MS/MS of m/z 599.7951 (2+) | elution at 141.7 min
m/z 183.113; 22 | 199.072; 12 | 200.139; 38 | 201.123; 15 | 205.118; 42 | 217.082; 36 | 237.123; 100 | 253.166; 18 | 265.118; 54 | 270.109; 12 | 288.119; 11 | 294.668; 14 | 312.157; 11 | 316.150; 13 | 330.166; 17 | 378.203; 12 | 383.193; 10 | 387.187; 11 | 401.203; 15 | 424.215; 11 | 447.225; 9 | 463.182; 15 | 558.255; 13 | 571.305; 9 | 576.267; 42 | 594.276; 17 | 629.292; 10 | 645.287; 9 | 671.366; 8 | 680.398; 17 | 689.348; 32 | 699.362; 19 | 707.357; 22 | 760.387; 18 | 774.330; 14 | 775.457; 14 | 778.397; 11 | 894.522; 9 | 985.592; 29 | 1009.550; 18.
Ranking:
- TYLSELASEVS (prob. 0.99)
Modified residues: none
Formula: C52H83N11O21
Intensity explained: 66%
Residues whose order the peaks leave open: T1-Y2, S4-E5, S8-E9, V10-S11
Marked peaks: 183.113 int. LS-H2O | 199.072 int. SE-H2O | 201.123 int. LS | 205.118 y2 | 217.082 int. SE | 237.123 a2 | 265.118 b2 | 270.109 int. ASE-H2O | 288.119 int. ASE | 312.157 int. LSE-H2O | 316.150 y3-H2O | 330.166 int. LSE | 378.203 b3 | 387.187 int. ASEV | 401.203 int. SELA | 447.225 b4-H2O | 576.267 b5-H2O | 594.276 b5 | 689.348 b6-H2O | 707.357 b6 | 760.387 b7-H2O | 778.397 b7

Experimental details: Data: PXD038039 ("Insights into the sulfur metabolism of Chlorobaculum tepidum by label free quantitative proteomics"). Source species: Chlorobaculum tepidum TLS. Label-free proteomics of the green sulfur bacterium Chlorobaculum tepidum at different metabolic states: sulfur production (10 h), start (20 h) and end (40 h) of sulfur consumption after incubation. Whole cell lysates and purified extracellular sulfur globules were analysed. Recorded for this sample: material: whole cell lysate; time: 20 hours post incubation. The proteins were cleaved with trypsin. Precursors were fragmented using HCD.